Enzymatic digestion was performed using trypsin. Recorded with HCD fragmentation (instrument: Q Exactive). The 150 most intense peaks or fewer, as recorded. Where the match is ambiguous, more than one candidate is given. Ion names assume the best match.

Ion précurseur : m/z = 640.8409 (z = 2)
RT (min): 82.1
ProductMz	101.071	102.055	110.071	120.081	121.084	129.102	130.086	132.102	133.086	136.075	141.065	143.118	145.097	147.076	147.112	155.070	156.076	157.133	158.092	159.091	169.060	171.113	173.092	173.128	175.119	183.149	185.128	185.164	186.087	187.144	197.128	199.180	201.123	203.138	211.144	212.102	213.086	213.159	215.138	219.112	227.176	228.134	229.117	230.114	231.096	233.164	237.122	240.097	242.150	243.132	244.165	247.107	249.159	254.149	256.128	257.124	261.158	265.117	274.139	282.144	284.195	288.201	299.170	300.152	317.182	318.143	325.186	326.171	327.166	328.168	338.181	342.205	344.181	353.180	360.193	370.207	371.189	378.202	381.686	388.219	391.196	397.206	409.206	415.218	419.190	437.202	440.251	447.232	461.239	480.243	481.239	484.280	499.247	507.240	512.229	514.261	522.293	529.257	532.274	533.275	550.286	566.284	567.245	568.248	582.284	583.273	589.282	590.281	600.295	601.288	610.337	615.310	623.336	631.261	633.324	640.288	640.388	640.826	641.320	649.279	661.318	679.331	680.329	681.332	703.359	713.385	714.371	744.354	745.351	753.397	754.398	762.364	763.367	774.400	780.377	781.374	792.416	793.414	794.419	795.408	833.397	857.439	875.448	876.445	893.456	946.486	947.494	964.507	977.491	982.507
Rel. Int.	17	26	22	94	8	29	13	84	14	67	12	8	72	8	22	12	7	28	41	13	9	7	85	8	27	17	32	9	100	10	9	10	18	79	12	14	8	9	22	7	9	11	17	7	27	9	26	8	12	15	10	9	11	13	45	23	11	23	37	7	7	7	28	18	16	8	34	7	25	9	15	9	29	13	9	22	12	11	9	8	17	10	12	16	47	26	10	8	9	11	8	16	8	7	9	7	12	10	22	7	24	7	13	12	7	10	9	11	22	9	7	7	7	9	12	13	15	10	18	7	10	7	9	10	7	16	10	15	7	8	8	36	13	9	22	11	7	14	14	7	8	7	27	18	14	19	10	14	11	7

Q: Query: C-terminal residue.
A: L/I, that is, leucine or isoleucine.

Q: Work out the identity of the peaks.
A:
132.102  y1
203.138  y2
317.182  y3
388.219  y4
173.092  b2
274.139  b3
437.202  b4
550.286  b5
780.377  b7
893.456  b8
185.128  y2-H2O
299.170  y3-H2O
300.152  y3-NH3
370.207  y4-H2O
371.189  y4-NH3
484.280  y5-NH3
713.385  y7-H2O
714.371  y7-NH3
256.128  b3-H2O
419.190  b4-H2O
532.274  b5-H2O
633.324  b6-H2O
762.364  b7-H2O
875.448  b8-H2O
946.486  b9-H2O
145.097  a2
409.206  a4
522.293  a5
257.124  internal ANA
326.171  internal ITE-H2O
344.181  internal ITE
360.193  internal TYI-H2O
378.202  internal TYI
415.218  internal TELA
507.240  internal YITE
102.055  immonium E
136.075  immonium Y
533.275  b5-H2O isotope
763.367  b7-H2O isotope
781.374  b7 isotope
876.445  b8-H2O isotope
947.494  b9-H2O isotope

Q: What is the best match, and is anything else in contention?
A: {"TATYITELANAL": "99%"}

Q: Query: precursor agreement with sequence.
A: Computed m/z 640.8403, giving +1.0 ppm error.

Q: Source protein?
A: Aurora kinase A (AURKA, O14965), residues 233 to 244.

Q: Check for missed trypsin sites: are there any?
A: Missed cleavages: none.

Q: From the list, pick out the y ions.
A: y1, y2, y3 and y4.